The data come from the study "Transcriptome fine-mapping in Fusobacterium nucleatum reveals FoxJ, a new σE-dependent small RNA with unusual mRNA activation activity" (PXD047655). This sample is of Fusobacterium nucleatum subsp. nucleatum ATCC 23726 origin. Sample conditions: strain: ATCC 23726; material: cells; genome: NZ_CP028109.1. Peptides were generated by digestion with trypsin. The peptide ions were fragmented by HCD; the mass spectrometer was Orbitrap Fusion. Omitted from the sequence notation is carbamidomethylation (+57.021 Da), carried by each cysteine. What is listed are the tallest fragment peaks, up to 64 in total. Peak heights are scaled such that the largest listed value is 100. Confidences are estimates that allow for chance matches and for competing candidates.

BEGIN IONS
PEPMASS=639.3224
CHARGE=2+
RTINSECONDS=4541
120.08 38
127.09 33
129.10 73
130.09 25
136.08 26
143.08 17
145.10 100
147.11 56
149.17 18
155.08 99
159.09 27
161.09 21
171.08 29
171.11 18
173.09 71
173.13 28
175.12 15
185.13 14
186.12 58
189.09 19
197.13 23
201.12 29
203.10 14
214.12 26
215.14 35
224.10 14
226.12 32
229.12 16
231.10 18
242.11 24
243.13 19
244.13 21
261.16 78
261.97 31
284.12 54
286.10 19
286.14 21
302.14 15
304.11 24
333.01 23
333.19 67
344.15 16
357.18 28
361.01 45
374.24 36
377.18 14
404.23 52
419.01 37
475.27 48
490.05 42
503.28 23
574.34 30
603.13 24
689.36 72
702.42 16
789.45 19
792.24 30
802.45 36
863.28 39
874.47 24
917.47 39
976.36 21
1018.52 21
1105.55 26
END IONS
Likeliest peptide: ATSTDIDVAAWK
Estimated confidence: 0.99
Precursor mass error: +0.2 ppm
Matched intensity: 46%
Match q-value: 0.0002
Order not shown by the fragments: A1-T2
Marked peaks:
129.10 y1-18
130.09 y1-17
145.10 a2
147.11 y1
155.08 b2-18
159.09 W immonium
173.09 b2
242.11 b3-18
286.10 int STD-18
286.14 int DVA
304.11 int STD
333.19 y2
344.15 int DID
357.18 int DVAA
404.23 y3
475.27 y4
574.34 y5
689.36 y6
802.45 y7
917.47 y8
1018.52 y9
1105.55 y10